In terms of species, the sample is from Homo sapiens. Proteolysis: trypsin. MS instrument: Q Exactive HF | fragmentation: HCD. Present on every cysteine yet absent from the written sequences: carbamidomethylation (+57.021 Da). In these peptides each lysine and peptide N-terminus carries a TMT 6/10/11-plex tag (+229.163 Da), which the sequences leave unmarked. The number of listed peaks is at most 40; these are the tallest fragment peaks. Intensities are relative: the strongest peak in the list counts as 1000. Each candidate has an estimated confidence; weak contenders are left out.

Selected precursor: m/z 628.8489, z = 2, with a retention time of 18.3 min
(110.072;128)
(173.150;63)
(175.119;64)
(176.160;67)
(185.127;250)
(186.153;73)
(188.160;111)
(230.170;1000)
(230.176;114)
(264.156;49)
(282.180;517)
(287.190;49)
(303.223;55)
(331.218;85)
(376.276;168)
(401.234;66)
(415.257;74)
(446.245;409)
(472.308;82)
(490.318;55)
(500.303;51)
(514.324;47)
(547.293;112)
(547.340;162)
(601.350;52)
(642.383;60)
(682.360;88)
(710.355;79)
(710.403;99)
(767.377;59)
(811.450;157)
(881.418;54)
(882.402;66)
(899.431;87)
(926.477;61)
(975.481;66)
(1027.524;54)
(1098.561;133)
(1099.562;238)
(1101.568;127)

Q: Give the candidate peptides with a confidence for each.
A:
1) TDTYGNK, probability 99%

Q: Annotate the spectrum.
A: whole tag = 230.17, a1 = 303.22, b1 = 331.22, y1 = 376.28, b2 = 446.25, y2-H2O = 472.31, y2 = 490.32, b3 = 547.29, y3 = 547.34, a4 = 682.36, b4 = 710.36, y4 = 710.40, b5 = 767.38, y5 = 811.45, b6 = 881.42, y6 = 926.48

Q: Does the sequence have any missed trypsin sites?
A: No site was missed.